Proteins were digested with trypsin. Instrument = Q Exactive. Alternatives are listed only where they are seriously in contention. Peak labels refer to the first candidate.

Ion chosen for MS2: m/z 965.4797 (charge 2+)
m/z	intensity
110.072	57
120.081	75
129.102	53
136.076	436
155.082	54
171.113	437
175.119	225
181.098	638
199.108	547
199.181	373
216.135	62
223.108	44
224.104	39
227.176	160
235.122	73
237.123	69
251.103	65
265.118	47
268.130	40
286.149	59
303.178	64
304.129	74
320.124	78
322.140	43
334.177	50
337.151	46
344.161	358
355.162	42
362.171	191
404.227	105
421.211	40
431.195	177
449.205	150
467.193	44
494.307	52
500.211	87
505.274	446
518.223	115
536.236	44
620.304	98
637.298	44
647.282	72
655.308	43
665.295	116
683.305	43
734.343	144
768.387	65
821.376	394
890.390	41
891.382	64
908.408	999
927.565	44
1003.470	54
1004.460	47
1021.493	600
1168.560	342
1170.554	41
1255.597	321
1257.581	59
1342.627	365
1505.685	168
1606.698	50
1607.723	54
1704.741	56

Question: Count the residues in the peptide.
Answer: The peptide has 17 residues.

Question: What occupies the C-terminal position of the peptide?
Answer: The residue is arginine (R).

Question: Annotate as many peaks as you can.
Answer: {"y1 +R": 175.119, "y2 +Q": 303.178, "y3 +T": 404.227, "y4 +T": 505.274, "y5 +D": 620.304, "y6 +N": 734.343, "y7 +S": 821.376, "y8 +S": 908.408, "y9 +L": 1021.493, "y10 +F": 1168.560, "y11 +S": 1255.597, "y12 +S": 1342.627, "y13 +Y": 1505.685, "b2 +LL": 227.176, "y2-17": 286.149, "y8-18": 890.390, "y8-17": 891.382, "y9-17": 1004.460, "a2": 199.181, "internal PT-28": 171.113, "internal PT-18": 181.098, "internal PT": 199.108, "internal YS-28": 223.108, "internal TY-28": 237.123, "internal YS": 251.103, "internal TY": 265.118, "internal SSF-18": 304.129, "internal SSF": 322.140, "internal PTY-18": 344.161, "internal PTY": 362.171, "internal PTYS": 449.205, "internal PTYSS": 536.236, "internal PTYSSF": 683.305, "immonium F": 120.081, "immonium Y": 136.076}

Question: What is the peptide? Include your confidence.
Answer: LLPTYSSFLSSNDTTQR
Match confidence: 99%

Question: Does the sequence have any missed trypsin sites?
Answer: None were missed.

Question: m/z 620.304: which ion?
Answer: m/z 620.304: y5, the last 5 residues (DTTQR), charge 1+.